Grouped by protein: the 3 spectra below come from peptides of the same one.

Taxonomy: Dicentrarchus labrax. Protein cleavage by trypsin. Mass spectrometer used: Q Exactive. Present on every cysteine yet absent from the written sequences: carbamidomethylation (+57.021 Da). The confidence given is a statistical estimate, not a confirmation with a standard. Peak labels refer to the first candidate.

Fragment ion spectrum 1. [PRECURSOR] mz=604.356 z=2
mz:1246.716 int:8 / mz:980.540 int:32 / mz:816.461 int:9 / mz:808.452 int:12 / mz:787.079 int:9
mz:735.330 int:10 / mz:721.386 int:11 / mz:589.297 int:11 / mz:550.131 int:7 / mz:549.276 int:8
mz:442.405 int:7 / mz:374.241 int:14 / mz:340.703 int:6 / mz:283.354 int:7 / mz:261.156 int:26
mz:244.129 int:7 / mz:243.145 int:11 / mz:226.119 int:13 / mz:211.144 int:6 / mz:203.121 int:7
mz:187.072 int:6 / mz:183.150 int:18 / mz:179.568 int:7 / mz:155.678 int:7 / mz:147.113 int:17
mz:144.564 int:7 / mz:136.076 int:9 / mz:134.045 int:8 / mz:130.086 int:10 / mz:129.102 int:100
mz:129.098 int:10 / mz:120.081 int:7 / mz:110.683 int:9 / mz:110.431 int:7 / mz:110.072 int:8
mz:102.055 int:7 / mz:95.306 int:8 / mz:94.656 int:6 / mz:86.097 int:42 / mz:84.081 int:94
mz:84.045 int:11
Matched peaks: 84.081 [immonium K-NH3]; 86.097 [immonium L/I]; 129.102 [y1-H2O]; 130.086 [y1-NH3]; 136.076 [immonium Y]; 147.113 [y1]; 211.144 [b2-NH3]; 243.145 [y2-H2O]; 244.129 [y2-NH3]; 261.156 [y2]; 374.241 [y3]; 721.386 [b7]; 808.452 [y7]; 816.461 [b8-H2O]; 980.540 [y9]
Interpretation: KVATGYTIINK
Confidence in the match: 99%

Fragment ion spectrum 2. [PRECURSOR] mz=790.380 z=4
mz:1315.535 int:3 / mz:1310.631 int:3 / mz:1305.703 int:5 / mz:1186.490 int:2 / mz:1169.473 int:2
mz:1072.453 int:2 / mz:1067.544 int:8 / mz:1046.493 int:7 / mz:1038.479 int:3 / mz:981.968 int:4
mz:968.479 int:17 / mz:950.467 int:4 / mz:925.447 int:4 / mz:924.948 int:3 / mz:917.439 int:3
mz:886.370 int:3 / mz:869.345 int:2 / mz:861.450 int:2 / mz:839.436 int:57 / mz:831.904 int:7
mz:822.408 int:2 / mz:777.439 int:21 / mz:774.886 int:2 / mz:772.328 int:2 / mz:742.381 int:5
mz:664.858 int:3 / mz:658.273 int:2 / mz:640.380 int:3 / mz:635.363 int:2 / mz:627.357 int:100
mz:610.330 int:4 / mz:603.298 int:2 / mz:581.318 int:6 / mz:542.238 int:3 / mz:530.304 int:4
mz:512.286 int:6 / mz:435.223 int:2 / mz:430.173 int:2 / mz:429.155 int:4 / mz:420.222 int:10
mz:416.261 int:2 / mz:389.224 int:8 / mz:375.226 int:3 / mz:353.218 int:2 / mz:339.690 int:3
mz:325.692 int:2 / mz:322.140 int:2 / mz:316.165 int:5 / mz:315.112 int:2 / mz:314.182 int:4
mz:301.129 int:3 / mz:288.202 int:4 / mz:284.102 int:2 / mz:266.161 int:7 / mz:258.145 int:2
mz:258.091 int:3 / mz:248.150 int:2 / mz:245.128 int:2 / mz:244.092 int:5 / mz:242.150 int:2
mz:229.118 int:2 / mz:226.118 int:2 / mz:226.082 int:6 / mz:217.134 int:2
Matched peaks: 217.134 [int PF-CO]; 226.082 [int EN-H2O]; 229.118 [int EV]; 242.150 [int QL]; 244.092 [int EN]; 245.128 [int PF]; 248.150 [b2-H2O]; 258.091 [int PC]; 266.161 [b2]; 288.202 [y2]; 301.129 [int NW]; 314.182 [y5^2]; 315.112 [int PCG]; 316.165 [int PFA]; 339.690 [b6^2]; 389.224 [b7^2]; 416.261 [y3]; 420.222 [y7^2]; 429.155 [int PCGN]; 430.173 [int ENW]; 512.286 [int PFAPV]; 530.304 [y4]; 542.238 [int PCGNL]; 581.318 [b5]; 603.298 [b11^2]; 610.330 [y5-NH3]; 627.357 [y5]; 742.381 [y6]; 774.886 [b14^2]; 777.439 [b7]; 822.408 [y7-NH3]; 831.904 [b15^2]; 839.436 [y7]; 924.948 [b16^2]; 925.447 [b16^2 iso1]; 950.467 [y8-H2O]; 968.479 [y8]; 981.968 [b17^2]; 1046.493 [b18^2]; 1067.544 [y9]; 1310.631 [y11]
Interpretation: HKPFAPVPCGNLTENWNEVEPDPNQLR
Confidence in the match: 99%

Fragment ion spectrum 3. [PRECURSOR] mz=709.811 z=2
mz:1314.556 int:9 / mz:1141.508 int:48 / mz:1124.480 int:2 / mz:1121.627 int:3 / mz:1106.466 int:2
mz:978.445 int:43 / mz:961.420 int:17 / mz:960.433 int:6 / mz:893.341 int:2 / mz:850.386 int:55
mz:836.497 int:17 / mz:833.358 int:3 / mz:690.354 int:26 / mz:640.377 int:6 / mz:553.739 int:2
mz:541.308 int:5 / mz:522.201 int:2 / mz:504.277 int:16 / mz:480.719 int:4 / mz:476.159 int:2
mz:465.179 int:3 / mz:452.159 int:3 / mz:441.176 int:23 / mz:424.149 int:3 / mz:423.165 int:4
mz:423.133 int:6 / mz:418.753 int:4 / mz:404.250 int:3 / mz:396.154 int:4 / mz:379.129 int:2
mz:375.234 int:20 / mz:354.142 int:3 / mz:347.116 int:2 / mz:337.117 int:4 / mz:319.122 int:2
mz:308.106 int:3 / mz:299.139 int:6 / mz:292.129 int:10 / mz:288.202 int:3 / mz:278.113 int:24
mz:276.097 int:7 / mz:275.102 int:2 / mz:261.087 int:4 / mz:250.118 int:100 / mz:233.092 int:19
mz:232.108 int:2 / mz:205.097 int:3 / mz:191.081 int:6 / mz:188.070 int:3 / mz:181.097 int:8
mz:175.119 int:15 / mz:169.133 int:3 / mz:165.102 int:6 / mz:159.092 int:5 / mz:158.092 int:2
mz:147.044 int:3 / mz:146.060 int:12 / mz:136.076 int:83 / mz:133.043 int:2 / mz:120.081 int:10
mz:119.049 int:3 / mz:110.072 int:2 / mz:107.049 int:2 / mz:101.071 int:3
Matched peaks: 101.071 [immonium Q]; 133.043 [immonium C(cam)]; 136.076 [immonium Y]; 158.092 [y1-NH3]; 159.092 [immonium W]; 175.119 [y1]; 250.118 [a2]; 261.087 [b2-NH3]; 278.113 [b2]; 288.202 [y2]; 292.129 [int YQ]; 319.122 [int CW-CO]; 347.116 [int CW]; 375.234 [y3]; 423.165 [b3-H2O]; 424.149 [b3-NH3]; 441.176 [b3]; 452.159 [int YQC]; 476.159 [int CWE]; 480.719 [y7-H2O^2]; 504.277 [y4]; 690.354 [y5]; 833.358 [y6-NH3]; 850.386 [y6]; 960.433 [y7-H2O]; 961.420 [y7-NH3]; 978.445 [y7]; 1124.480 [y8-NH3]; 1141.508 [y8]
Interpretation: NYYQCWESLR
Confidence in the match: 99%

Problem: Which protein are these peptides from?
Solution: Homogentisate 1,2-dioxygenase (hgd, A0A8C4HIJ2).

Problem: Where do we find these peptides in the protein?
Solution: HKPFAPVPCGNLTENWNEVEPDPNQLR (82-108), KVATGYTIINK (250-260), NYYQCWESLR (434-443).

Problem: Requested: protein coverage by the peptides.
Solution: Coverage: 48 of 455 residues, 11%.